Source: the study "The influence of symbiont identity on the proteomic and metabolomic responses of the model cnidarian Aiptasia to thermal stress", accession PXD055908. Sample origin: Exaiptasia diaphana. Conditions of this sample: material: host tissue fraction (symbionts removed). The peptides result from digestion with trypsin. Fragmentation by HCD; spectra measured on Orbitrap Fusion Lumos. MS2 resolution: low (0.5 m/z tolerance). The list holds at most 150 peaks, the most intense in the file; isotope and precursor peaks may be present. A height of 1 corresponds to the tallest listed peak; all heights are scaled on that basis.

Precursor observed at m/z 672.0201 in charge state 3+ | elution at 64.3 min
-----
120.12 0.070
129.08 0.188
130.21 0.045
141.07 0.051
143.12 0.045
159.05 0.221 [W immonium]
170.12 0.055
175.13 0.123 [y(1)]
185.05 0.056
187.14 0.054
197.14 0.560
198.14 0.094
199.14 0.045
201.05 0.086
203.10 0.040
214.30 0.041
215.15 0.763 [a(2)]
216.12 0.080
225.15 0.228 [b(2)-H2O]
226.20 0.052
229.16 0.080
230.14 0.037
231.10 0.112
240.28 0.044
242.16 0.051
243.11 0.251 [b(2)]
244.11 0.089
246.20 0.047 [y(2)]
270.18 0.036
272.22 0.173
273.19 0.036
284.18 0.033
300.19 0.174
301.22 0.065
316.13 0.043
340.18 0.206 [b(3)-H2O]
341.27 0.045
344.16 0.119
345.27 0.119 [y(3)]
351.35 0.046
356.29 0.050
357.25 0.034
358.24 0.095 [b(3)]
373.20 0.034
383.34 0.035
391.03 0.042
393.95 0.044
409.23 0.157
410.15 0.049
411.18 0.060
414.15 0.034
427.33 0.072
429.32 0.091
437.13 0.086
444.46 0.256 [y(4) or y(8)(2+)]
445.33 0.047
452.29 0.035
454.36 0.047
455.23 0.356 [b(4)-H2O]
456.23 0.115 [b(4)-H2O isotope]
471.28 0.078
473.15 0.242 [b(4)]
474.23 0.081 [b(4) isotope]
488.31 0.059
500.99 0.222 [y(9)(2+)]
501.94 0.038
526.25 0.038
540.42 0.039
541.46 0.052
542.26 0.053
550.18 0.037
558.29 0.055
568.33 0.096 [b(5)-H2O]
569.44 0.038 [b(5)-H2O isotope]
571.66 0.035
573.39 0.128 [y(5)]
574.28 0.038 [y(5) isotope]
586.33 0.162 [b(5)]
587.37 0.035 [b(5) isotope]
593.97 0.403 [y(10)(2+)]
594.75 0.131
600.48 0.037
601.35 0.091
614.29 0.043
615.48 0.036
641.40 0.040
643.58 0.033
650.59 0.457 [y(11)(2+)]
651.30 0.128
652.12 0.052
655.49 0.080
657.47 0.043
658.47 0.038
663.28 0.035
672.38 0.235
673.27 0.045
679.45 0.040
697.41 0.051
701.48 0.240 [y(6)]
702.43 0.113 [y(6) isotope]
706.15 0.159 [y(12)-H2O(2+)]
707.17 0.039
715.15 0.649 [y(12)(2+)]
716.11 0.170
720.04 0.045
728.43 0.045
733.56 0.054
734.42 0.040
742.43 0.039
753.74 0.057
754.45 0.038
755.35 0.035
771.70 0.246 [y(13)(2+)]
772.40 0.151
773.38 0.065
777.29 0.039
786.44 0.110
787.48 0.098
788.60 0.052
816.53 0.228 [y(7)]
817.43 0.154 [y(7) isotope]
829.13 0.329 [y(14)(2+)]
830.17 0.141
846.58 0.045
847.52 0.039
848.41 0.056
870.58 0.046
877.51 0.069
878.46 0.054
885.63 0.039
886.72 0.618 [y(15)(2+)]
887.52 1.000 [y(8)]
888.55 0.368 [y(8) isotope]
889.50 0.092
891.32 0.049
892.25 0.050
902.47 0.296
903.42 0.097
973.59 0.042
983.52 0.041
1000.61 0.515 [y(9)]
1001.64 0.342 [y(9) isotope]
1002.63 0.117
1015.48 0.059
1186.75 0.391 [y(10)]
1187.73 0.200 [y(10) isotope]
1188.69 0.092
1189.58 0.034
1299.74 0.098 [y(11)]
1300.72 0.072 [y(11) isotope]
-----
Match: EIDDLELWIADKEVVAR
Posterior probability: 0.99
Theoretical neutral mass: 2013.0419 Da
Precursor mass error: -1.7 ppm
Intensity explained: 57%
Backbone bonds with an ion: 14 of 16
Measured neutral mass: 2013.038 Da
Order not shown by the fragments: E1-I2, E13-V14